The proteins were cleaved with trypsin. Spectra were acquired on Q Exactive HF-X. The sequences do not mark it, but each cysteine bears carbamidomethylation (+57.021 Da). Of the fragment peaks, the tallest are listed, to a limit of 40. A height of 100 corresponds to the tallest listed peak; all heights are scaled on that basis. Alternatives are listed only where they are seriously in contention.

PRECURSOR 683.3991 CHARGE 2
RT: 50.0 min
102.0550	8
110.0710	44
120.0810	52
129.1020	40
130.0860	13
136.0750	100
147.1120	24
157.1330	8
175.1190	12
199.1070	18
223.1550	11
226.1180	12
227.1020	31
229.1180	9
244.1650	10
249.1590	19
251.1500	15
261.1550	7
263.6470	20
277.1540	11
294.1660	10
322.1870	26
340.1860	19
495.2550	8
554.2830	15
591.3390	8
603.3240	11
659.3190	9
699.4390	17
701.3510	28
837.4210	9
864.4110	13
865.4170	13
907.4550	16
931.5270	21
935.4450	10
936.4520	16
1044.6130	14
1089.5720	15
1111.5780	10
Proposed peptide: AIHLTMPQLTLK
Conf.: probable, 90%
Chemical formula: C62H108N16O16S
Explained intensity: 31%
Backbone bonds with an ion: 5 of 11
Observed mass: 1364.784 Da
Residues whose order the peaks leave open: A1-I2, T5-M6, P7-L11
What each peak is:
110.0710  immonium H
129.1020  y1-H2O
322.1870  b3
147.1120  y1
931.5270  y8
699.4390  y6
1089.5720  b10-NH3
1044.6130  y9
130.0860  y1-NH3
591.3390  y10 2+
157.1330  a2
Likely co-fragmented peptide: RHPYFYAPELLYYANK (3+, m/z 682.35): y2 261.1550, b2 294.1660, y4 495.2550, b4 554.2830, b5 701.3510, b6 864.4110, b7 935.4450